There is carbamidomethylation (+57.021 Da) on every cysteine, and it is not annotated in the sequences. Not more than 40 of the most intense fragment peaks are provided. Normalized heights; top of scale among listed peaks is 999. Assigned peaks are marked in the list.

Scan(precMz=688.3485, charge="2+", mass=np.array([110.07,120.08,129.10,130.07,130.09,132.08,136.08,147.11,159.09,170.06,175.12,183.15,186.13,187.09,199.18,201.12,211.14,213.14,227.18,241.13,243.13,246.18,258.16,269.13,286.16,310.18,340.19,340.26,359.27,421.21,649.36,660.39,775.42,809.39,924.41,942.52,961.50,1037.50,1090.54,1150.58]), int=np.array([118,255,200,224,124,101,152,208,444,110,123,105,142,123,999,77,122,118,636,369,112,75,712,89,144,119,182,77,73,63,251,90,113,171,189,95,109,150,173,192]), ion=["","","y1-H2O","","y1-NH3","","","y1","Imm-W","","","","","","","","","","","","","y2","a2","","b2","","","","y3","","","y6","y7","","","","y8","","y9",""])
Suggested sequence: WVEWDATELVK (confidence 99%)
Modified residues: none
Theoretical neutral mass: 1374.6820 Da
Precursor error: +0.3 ppm
Intensity explained: 31%
Cleavages seen: 7 of 10
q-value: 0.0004

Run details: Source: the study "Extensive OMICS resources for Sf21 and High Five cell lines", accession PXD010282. Species in the dataset: Spodoptera frugiperda and Trichoplusia ni. Experimental condition: strain: Sf21; material: cells; extract: tryptic peptides, high pH reversed-phase prefractionated; method: MaxQuant Andromeda peak list, HCD FTMS. Enzymatic digestion was performed using trypsin. The peak lists were processed by MaxQuant, which moves fragments of known charge to their 1+ m/z.